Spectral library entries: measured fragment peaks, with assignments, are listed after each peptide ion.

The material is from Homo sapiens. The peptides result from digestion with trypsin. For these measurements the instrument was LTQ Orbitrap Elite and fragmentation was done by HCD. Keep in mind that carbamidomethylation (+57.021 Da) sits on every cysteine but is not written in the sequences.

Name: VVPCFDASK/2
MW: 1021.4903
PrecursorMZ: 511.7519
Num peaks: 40
120.081 113 F immonium
129.102 151 y1-H2O
130.086 110 y1-NH3
133.043 45 C(cam) immonium
136.076 252
147.112 169 y1
171.149 999 a2
199.144 255 b2
207.113 102
230.096 167 int(PC-CO)
234.146 120 y2
258.090 322 int(PC)
265.085 103
293.079 54
305.182 176 y3
403.678 57 y7-H2O++
405.155 61 int(PCF)
412.684 958 y7++
412.755 38
420.207 111 y4
423.132 134 int(CFD)
488.288 88
494.168 55 int(CFDA)
500.758 37
518.290 52
520.185 330 int(PCFD)
563.228 79
565.278 45
567.277 363 y5
591.221 131 int(PCFDA)
621.825 153
660.245 39
678.251 73 int(PCFDAS)
696.262 41
727.307 610 y6
789.417 47
806.344 68 y7-H2O
824.359 948 y7
844.412 37
860.453 52
Chance of being right: 99%

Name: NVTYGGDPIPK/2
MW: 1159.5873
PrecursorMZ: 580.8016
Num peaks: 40
120.081 72
127.086 54
129.102 187 y1-H2O
130.065 49
130.087 55 y1-NH3
136.076 122 Y immonium
141.102 142
147.113 65 y1
159.092 88
169.097 141
173.127 41 int(VT-CO)
182.046 38
183.148 81
186.124 999 a2
201.124 74 int(VT)
214.118 302 b2
226.154 41 y2-H2O
237.124 161 int(TY-CO)
244.165 626 y2
265.118 49 int(TY)
297.155 108 b3-H2O
298.139 42 b3-NH3
315.167 112 b3
327.129 47 int(GGDP)
393.137 52
432.829 42
454.302 290 y4
476.173 44
527.278 52
562.247 61
574.271 40
603.269 72
660.304 65
683.376 260 y7
684.370 63
704.319 125
773.379 53
846.443 213 y8
847.430 62
947.486 369 y9
Chance of being right: 99%